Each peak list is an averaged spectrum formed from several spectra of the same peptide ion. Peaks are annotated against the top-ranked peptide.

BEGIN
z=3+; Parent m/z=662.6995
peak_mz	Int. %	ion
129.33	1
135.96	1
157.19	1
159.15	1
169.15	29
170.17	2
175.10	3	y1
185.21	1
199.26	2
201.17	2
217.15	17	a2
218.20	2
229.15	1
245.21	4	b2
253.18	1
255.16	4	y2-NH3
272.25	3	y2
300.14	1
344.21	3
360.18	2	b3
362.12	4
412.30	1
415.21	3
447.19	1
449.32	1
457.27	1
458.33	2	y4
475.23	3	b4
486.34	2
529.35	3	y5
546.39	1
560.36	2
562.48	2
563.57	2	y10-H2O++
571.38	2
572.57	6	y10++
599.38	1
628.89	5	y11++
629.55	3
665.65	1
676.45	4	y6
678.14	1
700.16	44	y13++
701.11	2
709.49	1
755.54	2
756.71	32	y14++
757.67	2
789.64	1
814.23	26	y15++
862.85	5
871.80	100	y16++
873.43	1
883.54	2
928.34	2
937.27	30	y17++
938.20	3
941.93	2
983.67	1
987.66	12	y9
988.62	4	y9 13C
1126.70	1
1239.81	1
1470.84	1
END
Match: LMDDLAALRPTIFASVPR
Certainty: 0.99
Modifications: none; Bond coverage: 13 of 17; Order taken from the database: P10-I12, S15-V16

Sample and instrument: Taxonomy: Zea mays. Precursor fragmentation: HCD. Fragment masses are of low resolution, good to about 0.5 m/z.